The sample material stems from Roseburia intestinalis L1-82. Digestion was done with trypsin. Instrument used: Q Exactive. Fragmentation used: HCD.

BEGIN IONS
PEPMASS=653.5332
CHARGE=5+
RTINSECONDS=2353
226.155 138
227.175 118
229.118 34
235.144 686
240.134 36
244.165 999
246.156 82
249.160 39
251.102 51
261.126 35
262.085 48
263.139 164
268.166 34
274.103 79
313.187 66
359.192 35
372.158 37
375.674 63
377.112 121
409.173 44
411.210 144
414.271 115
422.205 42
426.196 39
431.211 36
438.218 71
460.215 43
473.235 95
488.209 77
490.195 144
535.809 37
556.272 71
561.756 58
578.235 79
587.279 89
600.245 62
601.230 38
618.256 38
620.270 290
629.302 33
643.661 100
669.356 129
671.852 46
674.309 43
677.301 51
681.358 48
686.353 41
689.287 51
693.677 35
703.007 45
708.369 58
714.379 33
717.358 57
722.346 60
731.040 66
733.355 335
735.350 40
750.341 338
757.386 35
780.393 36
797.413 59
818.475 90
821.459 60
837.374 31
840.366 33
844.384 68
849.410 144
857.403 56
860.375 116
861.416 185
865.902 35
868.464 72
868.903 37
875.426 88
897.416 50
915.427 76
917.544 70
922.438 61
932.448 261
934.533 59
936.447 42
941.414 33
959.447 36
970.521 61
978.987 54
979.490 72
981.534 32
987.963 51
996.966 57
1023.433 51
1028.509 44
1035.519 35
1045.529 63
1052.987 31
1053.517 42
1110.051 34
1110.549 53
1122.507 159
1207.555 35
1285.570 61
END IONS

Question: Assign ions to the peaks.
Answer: 244.17 = y2 +PK, 359.19 = y3 +D, 473.24 = y4 +N, 620.27 = y5 +M[Oxidation], 733.36 = y6 +I, 861.42 = y7 +Q, 431.21 = y7^2+, 932.45 = y8 +A, 1045.53 = y9 +L, 263.14 = b2 +YV, 750.34 = b6, 375.67 = b6^2+, 849.41 = b7 +V, 936.45 = b8 +S, 1122.51 = b10 +AD, 561.76 = b10^2+, 1285.57 = b11 +Y, 735.35 = b13^2+ +IA, 996.97 = b17^2+, 1053.52 = b18^2+ +I, 1110.05 = b19^2+ +L, 226.16 = y2-18, 556.27 = y5-64, 669.36 = y6-64, 797.41 = y7-64, 844.38 = y7-17, 422.21 = y7-18^2+, 915.43 = y8-17, 981.53 = y9-64, 1028.51 = y9-17, 460.22 = b8-17^2+, 987.96 = b17-18^2+, 235.14 = a2, 722.35 = a6, 227.18 = int. IL, 229.12 = int. EV, 261.13 = int. IM[Oxidation], 262.09 = int. M[Oxidation]N, 274.10 = int. SAD, 313.19 = int. LAQ, 377.11 = int. M[Oxidation]ND, 488.21 = int. SRDE, 490.20 = int. IM[Oxidation]ND, 1110.55 = b19^2+ iso1

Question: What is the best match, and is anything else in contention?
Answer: YVSRDEVSADYIAHEKEILLAQIM[Oxidation]NDPK
Certainty: 99%
Alternative assignments: none in contention

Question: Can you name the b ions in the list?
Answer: b2, b6, b7, b8, b10, b11, b13, b17, b18 and b19.